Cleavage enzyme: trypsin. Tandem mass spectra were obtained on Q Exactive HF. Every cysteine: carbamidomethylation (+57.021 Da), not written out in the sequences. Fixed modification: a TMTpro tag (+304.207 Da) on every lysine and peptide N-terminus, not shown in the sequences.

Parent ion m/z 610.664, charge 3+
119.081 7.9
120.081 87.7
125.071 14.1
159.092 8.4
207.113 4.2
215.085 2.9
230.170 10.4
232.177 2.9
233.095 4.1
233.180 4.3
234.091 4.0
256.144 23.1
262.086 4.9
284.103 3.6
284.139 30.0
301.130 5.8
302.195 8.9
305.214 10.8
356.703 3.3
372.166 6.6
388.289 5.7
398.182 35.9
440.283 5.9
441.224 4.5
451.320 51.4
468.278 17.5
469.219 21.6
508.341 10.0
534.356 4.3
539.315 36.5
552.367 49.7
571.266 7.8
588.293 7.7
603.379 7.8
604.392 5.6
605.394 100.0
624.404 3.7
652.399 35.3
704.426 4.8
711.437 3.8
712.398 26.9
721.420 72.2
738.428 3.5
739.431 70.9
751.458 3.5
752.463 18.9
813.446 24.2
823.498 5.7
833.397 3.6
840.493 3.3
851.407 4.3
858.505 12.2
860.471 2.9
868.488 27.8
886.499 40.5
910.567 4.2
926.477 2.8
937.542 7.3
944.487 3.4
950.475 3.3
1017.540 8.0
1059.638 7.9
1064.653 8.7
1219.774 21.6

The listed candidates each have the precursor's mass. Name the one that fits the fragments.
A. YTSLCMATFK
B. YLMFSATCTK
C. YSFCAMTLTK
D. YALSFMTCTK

Choose D, YALSFMTCTK. How many b and y ions does each candidate match? 2 for A, 7 for B, 3 for C and 12 for D.

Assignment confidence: almost certain
Peak identities:
120.081: Imm-F
215.085: int MT-18
233.095: int MT
234.091: int TC-28
262.086: int TC
305.214: intact tag
356.703: y3(2+)
440.283: a1
451.320: y1
468.278: b1
534.356: y2-18
539.315: b2
552.367: y2
624.404: a3
652.399: b3
711.437: a4
712.398: y3
721.420: b4-18
739.431: b4
813.446: y4
858.505: a5
868.488: b5-18
886.499: b5
926.477: y5-18
944.487: y5
1017.540: b6